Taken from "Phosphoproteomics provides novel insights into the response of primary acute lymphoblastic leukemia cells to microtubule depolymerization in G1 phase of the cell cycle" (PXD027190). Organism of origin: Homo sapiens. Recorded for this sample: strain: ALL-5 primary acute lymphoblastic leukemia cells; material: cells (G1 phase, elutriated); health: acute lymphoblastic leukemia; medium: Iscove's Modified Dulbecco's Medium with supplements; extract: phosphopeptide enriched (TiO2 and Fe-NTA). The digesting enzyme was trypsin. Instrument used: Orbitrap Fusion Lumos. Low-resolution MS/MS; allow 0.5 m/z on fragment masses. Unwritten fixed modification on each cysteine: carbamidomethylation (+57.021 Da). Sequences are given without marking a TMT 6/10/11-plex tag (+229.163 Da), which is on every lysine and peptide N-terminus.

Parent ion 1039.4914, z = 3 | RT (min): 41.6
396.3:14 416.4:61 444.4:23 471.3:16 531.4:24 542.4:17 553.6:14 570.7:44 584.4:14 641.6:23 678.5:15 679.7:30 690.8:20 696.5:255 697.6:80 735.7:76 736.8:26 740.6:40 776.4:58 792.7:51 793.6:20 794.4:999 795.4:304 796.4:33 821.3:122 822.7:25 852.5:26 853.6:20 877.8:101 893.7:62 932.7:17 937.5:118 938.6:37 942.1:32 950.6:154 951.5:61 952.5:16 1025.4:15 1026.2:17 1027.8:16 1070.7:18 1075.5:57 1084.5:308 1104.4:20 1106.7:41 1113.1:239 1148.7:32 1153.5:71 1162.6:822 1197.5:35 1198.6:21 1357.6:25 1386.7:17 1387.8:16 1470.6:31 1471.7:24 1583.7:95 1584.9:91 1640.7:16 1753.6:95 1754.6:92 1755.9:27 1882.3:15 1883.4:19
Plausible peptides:
* DVSGFSDPYCLLGIEQGVGVPGGS(+79.97)PGSR, 0.95
Modifications: phosphorylation on S24; Elemental formula: C129[13C]4H208N34[15N]O47PS; Mass error: -0.0 ppm; Explained intensity: 57%; Cleavages seen: 15 of 27; Protein: Protein unc-13 homolog D (UNC13D, Q70J99); Residues: 127-154; Order not fixed by the main ion series: D1-V2, G4-S6, P8-Y9, G17-V18, P21-R28
Matched peaks: b2 = 444.4, b3 = 531.4, y6-H3PO4 = 542.4, y8-H3PO4 = 696.5, y8-H3PO4 M+1 = 697.6, y8-H2O = 776.4, y8 = 794.4, y8 M+1 = 795.4, b13++ = 821.3, b6 = 822.7, y10-H3PO4 = 852.5, b14++ = 877.8, y9 = 893.7, b7 = 937.5, b7 M+1 = 938.6, b15++ = 942.1, y10 = 950.6, b18++ = 1084.5, y12 = 1106.7, b9 = 1197.5, b9 M+1 = 1198.6, b10 = 1357.6, b11 = 1470.6, b11 M+1 = 1471.7, b12 = 1583.7